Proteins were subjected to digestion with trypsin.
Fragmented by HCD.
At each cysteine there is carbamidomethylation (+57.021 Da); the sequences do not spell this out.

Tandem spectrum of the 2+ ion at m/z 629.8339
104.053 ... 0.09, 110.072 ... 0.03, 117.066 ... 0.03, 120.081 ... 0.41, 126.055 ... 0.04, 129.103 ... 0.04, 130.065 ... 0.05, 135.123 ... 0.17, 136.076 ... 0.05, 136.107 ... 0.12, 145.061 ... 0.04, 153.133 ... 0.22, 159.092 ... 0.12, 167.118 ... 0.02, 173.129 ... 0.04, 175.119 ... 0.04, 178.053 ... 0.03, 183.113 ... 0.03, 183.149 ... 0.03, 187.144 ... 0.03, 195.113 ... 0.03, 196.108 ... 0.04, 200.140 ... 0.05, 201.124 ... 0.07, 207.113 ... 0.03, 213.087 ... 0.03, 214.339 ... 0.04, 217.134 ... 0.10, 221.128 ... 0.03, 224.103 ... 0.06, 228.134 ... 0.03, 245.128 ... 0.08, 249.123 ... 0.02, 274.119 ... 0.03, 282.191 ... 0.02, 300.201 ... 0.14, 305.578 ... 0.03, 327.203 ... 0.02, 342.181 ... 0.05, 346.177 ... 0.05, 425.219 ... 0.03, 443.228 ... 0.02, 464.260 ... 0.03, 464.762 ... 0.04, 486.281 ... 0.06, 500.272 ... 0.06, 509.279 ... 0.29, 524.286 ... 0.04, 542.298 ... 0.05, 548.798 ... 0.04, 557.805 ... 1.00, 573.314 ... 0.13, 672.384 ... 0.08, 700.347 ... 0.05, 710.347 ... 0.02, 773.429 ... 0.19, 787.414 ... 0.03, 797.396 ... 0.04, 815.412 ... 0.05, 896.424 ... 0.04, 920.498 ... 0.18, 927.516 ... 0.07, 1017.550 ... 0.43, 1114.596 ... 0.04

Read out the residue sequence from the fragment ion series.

Precursor m/z 629.8339, charge 2+, neutral mass 1257.653 Da.

From a start of water plus a proton (19.018), the y ions read from the C-terminal end:
y1 153.133: +134.115 = K(+6.02)
y2 300.201: +147.068 = F
y3 486.281: +186.080 = W
y4 573.314: +87.033 = S
y5 672.384: +99.070 = V
y6 773.429: +101.045 = T
y7 920.498: +147.069 = F
y8 1017.550: +97.052 = P
y9 1114.596: +97.046 = P
Subtract the last y ion from the whole peptide (MH+): 144.06 = perhaps G + S (order unknown)

The steps fix {144.06}PPFTVSWFK[Label:13C(6)], where a mass stands for residues that they leave open.

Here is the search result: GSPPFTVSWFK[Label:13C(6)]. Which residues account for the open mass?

- GS: calculated 144.053, observed 144.06
Whole peptide: calculated 1257.649 Da, measured 1257.653.

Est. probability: 99%
Ions assigned:
| m/z | ion |
|---|---|
| 153.13 | y1 +K[Label:13C(6)] |
| 300.20 | y2 +F |
| 486.28 | y3 +W |
| 573.31 | y4 +S |
| 672.38 | y5 +V |
| 773.43 | y6 +T |
| 920.50 | y7 +F |
| 1017.55 | y8 +P |
| 509.28 | y8^2+ |
| 1114.60 | y9 +P |
| 557.81 | y9^2+ |
| 145.06 | b2 +GS |
| 135.12 | y1-18 |
| 136.11 | y1-17 |
| 282.19 | y2-18 |
| 500.27 | y8-18^2+ |
| 548.80 | y9-18^2+ |
| 224.10 | b3-18 |
| 117.07 | a2 |
| 167.12 | int PP-28 |
| 173.13 | int TV-28 |
| 183.11 | int TV-18 |
| 195.11 | int PP |
| 201.12 | int TV |
| 217.13 | int PF-28 |
| 221.13 | int FT-28 |
| 245.13 | int PF |
| 249.12 | int FT |
| 274.12 | int SW |
| 342.18 | int PPF |
| 346.18 | int PFT |
| 443.23 | int PPFT |
| 542.30 | int PPFTV |
| 120.08 | immonium F |
| 159.09 | immonium W |